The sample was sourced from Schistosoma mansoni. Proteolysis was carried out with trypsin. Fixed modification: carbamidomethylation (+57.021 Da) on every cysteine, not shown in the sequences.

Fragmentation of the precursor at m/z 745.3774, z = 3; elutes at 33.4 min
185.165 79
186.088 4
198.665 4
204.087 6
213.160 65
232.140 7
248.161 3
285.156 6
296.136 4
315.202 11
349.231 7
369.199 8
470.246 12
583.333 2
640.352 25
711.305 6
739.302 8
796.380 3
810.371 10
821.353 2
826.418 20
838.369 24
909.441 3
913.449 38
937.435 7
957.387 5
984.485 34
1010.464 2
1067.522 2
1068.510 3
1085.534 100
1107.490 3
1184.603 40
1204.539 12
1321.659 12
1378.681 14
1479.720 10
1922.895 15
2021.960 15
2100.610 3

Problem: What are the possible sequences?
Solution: VLVGQEETGHVTASGEGLTHGR - 99%

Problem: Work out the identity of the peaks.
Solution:
ion	m/z
a2	185.17
GQ internal	186.09
b2	213.16
y2	232.14
VGQ internal	285.16
TGH internal	296.14
y3	369.20
y4	470.25
y5	583.33
y6	640.35
y16-NH3++	796.38
y8	826.42
y10	984.49
y11-H2O	1067.52
y11-NH3	1068.51
y11	1085.53
y12	1184.60
y14	1378.68
y15	1479.72
y19	1922.90
y20	2021.96

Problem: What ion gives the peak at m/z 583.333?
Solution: Identity of m/z 583.333: y5 - the last 5 residues (LTHGR), charge 1+.

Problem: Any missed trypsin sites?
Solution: Zero missed sites.

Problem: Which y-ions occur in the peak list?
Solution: y2, y3, y4, y5, y6, y8, y10, y11, y12, y14, y15, y19 and y20.